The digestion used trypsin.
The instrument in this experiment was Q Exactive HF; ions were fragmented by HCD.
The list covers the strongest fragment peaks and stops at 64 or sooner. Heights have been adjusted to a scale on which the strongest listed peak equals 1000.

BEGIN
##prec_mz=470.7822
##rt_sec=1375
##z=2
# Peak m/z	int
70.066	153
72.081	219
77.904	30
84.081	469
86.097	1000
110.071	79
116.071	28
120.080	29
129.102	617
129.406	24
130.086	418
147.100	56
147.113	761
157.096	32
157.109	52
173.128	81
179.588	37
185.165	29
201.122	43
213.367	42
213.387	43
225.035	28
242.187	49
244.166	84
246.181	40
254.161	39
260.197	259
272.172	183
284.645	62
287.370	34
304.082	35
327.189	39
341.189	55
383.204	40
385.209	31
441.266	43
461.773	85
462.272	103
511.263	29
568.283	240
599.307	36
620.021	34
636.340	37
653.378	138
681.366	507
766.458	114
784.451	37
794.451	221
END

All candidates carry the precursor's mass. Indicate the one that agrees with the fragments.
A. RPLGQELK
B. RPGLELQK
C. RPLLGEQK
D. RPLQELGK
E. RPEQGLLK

Option E, RPEQGLLK.

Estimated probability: 0.99
Assignments:
* 70.066 = P immonium
* 84.081 = K-NH3 immonium
* 86.097 = L/I immonium
* 129.102 = y1-H2O
* 130.086 = y1-NH3
* 147.113 = y1
* 242.187 = y2-H2O
* 254.161 = b2
* 260.197 = y2
* 284.645 = b5(2+)
* 341.189 = b6(2+)
* 383.204 = b3
* 461.773 = p-H2O(2+)
* 462.272 = p-NH3(2+)
* 511.263 = b4
* 568.283 = b5
* 681.366 = b6
* 766.458 = a7
* 784.451 = y7
* 794.451 = b7